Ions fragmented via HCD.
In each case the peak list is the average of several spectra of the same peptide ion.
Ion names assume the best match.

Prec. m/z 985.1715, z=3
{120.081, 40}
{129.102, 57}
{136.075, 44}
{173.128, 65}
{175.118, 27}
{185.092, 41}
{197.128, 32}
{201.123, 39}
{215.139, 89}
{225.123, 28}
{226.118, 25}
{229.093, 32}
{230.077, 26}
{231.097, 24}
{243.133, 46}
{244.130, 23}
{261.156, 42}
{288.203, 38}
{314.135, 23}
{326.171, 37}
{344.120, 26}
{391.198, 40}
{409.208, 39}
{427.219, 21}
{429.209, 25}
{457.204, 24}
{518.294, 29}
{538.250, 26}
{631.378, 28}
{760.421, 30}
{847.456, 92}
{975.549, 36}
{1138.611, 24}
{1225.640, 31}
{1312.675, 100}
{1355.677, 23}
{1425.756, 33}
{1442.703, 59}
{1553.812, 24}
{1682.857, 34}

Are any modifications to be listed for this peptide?
None to report.

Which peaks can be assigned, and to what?
175.12 -> y1 +R, 288.20 -> y2 +L, 518.29 -> y4 +TE, 631.38 -> y5 +I, 760.42 -> y6 +E, 847.46 -> y7 +S, 975.55 -> y8 +K, 1138.61 -> y9 +Y, 1225.64 -> y10 +S, 1312.68 -> y11 +S, 1425.76 -> y12 +I, 1553.81 -> y13 +Q, 1682.86 -> y14 +E, 344.12 -> int DNN, 457.20 -> int IDNN, 136.08 -> immonium Y

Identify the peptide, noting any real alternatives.
KELTTEIDNNIEQISSYKSEITELR (confidence 99%)

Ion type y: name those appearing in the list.
y1, y2, y4, y5, y6, y7, y8, y9, y10, y11, y12, y13 and y14.

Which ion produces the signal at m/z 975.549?
The annotation at m/z 975.549 is y8, which stands for the last 8 residues (KSEITELR), charge 1+.

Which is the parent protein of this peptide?
Keratin, type I cytoskeletal 10 (KRT10, P13645), residues 345 to 369.

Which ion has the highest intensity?
The ion observed at m/z 1312.675 is y11. It represents the last 11 residues (SSYKSEITELR), charge 1+.